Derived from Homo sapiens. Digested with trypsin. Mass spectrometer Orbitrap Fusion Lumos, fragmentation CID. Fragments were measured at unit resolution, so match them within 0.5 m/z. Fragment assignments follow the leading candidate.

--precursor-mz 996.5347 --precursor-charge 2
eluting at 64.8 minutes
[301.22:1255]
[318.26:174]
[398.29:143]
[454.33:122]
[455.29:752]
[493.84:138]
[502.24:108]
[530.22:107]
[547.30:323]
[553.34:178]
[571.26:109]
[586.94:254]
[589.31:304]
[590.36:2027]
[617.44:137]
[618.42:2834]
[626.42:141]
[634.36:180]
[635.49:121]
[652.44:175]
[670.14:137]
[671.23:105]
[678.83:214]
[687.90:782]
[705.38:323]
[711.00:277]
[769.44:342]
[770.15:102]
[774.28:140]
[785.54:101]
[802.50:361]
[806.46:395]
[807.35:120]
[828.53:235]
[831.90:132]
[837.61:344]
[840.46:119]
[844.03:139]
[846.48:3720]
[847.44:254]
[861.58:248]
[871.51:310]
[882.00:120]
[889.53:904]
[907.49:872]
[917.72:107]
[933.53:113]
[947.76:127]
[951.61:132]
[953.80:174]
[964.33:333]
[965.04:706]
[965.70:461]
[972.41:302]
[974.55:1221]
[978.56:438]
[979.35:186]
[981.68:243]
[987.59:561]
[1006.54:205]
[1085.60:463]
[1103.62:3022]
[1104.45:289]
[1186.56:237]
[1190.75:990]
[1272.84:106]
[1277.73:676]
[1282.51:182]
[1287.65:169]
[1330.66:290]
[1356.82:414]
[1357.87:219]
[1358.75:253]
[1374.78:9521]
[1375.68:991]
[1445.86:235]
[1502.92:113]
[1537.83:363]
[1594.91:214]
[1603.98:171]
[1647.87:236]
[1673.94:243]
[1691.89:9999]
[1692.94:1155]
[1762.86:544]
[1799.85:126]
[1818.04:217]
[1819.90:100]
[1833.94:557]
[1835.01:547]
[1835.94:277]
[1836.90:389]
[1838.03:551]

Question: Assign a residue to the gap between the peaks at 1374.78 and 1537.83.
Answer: Difference 163.05, in line with tyrosine (Y) (residue mass 163.06).

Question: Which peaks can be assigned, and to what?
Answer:
y17: 1691.89
y14: 1374.78
y17^2: 846.48
y11: 1103.62
b4: 618.42
a4: 590.36
b1: 301.22
y17 13C: 1692.94
y14 13C: 1375.68
y12: 1190.75
b7: 889.53
y9: 907.49
y14^2: 687.90
b3: 455.29
y13: 1277.73
precursor-H2O^2: 987.59
y14-H2O: 1356.82
y8: 806.46
y15: 1537.83
b6: 802.50
y15^2: 769.44
y5: 547.30
y7: 705.38
b7-H2O: 871.51
a12: 1330.66
y11 13C: 1104.45
y12-H2O^2: 586.94
b12: 1358.75
a7: 861.58
y17-H2O: 1673.94
b10: 1186.56
b13: 1445.86
y14-H2O 13C: 1357.87
b17: 1818.04
y16: 1594.91
y10: 1006.54
y6: 634.36
y8 13C: 807.35

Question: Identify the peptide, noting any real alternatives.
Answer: [+229.1629]-APGYPSSPVTTASGTTLR
Chance of being right: 0.99